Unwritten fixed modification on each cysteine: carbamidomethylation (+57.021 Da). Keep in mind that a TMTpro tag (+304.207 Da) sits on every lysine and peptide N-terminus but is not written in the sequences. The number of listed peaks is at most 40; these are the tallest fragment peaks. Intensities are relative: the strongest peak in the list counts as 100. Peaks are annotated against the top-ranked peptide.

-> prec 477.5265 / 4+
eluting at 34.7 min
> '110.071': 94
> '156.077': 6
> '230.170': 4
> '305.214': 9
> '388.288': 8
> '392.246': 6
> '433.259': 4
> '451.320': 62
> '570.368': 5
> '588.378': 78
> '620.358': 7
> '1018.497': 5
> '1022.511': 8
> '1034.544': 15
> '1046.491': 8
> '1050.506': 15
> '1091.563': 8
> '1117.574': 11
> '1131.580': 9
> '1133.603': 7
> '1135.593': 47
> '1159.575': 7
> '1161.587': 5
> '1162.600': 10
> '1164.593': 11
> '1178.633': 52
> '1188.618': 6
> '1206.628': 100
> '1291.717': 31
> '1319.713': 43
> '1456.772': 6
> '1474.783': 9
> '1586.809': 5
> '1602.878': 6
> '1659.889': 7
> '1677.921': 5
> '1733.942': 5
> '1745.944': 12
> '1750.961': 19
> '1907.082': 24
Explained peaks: y1 (451.320), y2 (588.378), b1 (392.246), b3 (620.358), b6 (1034.544), b7 (1135.593), b8 (1206.628), b9 (1319.713), b10 (1456.772), y2-18 (570.368), b7-18 (1117.574), b8-18 (1188.618), a8 (1178.633), a9 (1291.717), precursor (1907.082), immonium H (110.071), tag ion (305.214)
Rank 1: SLDREETAIHK (99%)
Mass error: -0.0 ppm
Intensity explained: 77%
Backbone bonds with an ion: 7 of 10
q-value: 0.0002
Source protein: Protocadherin 9 (Pcdh9, A0A8I5ZK96)
Precursor neutral mass: 1906.077 Da
Order taken from the database: L2-D3, R4-E6

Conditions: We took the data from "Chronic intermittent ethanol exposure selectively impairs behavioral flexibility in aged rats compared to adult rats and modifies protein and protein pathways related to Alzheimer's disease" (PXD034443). Sample species: Rattus norvegicus. Recorded for this sample: material: hippocampus; time: young adult (8 weeks old at start); tmt mix: ethanol gavage and water gavage rats; fraction: 21. Protease: trypsin. For these measurements the instrument was Q Exactive HF.